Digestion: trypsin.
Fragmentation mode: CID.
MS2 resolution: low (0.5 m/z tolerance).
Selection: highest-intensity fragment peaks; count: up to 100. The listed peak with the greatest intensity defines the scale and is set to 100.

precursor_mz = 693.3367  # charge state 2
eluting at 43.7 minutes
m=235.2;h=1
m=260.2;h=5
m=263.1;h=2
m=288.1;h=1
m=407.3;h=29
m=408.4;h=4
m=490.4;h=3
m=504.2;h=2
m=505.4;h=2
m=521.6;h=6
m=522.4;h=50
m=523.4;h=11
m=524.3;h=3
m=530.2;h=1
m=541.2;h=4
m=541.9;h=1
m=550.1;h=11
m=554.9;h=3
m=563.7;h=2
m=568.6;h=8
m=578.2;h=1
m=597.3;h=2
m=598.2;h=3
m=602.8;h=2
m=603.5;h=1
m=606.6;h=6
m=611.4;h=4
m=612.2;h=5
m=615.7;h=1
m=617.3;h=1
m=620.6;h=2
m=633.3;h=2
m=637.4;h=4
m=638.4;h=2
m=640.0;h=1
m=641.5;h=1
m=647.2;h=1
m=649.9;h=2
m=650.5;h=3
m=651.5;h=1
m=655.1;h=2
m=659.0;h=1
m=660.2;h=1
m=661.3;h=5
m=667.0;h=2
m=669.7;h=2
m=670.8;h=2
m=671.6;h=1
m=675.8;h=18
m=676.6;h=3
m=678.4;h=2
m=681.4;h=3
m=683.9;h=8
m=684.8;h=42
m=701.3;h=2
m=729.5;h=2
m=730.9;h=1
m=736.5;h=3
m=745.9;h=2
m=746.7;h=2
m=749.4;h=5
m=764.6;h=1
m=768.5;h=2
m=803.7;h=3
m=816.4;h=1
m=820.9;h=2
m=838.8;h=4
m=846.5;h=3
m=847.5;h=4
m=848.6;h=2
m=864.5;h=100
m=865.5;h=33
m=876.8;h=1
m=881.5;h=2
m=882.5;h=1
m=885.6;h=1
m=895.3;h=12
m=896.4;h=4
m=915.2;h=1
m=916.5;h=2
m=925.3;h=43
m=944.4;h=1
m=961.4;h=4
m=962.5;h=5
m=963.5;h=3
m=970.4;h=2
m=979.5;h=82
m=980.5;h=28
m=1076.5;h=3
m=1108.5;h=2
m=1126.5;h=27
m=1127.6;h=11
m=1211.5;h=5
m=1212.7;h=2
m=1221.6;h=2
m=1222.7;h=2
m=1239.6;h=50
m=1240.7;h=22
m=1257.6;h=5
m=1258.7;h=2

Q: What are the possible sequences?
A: YSGGREVDDFLK
Estimated confidence: 0.99

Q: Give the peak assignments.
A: 260.2 [y2] | 407.3 [y3] | 408.4 [y3 iso1] | 505.4 [y4-NH3] | 522.4 [y4] | 523.4 [y4 iso1] | 633.3 [b6-NH3] | 637.4 [y5] | 638.4 [y5 iso1] | 650.5 [b6] | 651.5 [b6 iso1] | 684.8 [p-H2O²⁺] | 736.5 [y6] | 749.4 [b7] | 846.5 [b8-H2O] | 864.5 [b8] | 865.5 [y7] | 961.4 [b9-H2O] | 962.5 [b9-NH3] | 963.5 [b9-NH3 iso1] | 979.5 [b9] | 980.5 [b9 iso1] | 1126.5 [b10] | 1127.6 [b10 iso1] | 1239.6 [b11] | 1240.7 [b11 iso1]

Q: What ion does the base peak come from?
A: mz=864.5; ion=b8; description=the first 8 residues (YSGGREVD), charge 1+

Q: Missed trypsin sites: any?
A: Number missed: 1, directly after R5.

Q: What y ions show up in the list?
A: y2, y3, y4, y5, y6 and y7.